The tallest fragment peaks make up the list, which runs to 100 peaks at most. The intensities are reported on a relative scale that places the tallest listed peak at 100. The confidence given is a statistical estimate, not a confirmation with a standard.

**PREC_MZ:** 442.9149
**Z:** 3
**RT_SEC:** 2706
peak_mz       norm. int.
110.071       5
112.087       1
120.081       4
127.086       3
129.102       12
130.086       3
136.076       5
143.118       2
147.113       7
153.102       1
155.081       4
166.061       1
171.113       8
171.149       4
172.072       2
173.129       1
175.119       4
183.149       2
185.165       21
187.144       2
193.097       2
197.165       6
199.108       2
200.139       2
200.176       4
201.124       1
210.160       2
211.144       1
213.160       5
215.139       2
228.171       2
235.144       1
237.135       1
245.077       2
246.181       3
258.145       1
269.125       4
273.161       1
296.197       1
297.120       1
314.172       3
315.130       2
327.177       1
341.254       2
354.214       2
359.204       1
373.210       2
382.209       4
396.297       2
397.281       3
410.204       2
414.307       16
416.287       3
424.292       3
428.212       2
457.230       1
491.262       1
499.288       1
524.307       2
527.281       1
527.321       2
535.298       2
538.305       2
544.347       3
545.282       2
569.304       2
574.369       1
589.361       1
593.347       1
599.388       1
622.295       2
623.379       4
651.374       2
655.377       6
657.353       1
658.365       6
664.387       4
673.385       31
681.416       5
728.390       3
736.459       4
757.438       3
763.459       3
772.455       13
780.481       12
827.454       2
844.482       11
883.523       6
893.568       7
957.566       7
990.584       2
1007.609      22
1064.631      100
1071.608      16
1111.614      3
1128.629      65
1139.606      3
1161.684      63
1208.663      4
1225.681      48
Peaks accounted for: 175.12 = y1; 373.21 = y6^2; 844.48 = y7; 957.57 = y8; 1071.61 = y9; 1128.63 = y10; 1225.68 = y11; 199.11 = b2; 657.35 = y5-NH3; 681.42 = y6-CH4SO; 728.39 = y6-NH3; 780.48 = y7-CH4SO; 827.45 = y7-NH3; 893.57 = y8-CH4SO; 1007.61 = y9-CH4SO; 1064.63 = y10-CH4SO; 1161.68 = y11-CH4SO; 1208.66 = y11-NH3; 171.11 = a2; 269.13 = int(PGN); 382.21 = int(PGNI); 112.09 = Imm-R-NH3
Sequence: TPGNIVAVRPM[Oxidation]R
Reliability: 0.99
Mods: oxidation on M11; Theoretical neutral mass: 1325.7238 Da; Precursor mass error: -0.7 ppm; Intensity explained: 58%; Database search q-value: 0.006; Stretches of unproven order: A7-M11

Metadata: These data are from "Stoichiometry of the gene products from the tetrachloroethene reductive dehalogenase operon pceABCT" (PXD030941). enzyme=trypsin. Analysis was carried out on Orbitrap Exploris 480.